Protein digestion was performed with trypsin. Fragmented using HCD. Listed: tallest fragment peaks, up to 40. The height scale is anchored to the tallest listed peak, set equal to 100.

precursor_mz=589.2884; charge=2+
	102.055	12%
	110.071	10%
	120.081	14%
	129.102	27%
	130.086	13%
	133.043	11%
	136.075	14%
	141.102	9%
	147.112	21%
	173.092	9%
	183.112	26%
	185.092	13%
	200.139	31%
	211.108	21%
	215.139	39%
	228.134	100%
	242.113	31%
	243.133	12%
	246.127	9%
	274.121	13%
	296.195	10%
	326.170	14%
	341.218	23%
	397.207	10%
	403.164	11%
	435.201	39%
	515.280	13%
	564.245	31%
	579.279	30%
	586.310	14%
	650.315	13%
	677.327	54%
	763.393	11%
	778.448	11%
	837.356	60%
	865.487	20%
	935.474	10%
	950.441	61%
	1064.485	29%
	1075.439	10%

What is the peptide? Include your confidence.
INLC(cam)LEC(cam)QK [firm, 99%]

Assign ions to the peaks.
imm(E) (102.055), y1-H2O (129.102), y1-NH3 (130.086), imm(C(cam)) (133.043), y1 (147.112), a2 (200.139), b2-NH3 (211.108), LE-CO internal (215.139), b2 (228.134), LE internal (243.133), LC(cam)-CO internal (246.127), LC(cam) internal (274.121), b3 (341.218), C(cam)LE internal (403.164), y3 (435.201), y4 (564.245), y5 (677.327), y6 (837.356), y7 (950.441), y8 (1064.485)

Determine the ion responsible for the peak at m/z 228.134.
The peak at m/z 228.134 is assigned to b2, which represents the first 2 residues (IN), charge 1+.

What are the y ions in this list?
y1, y3, y4, y5, y6, y7 and y8.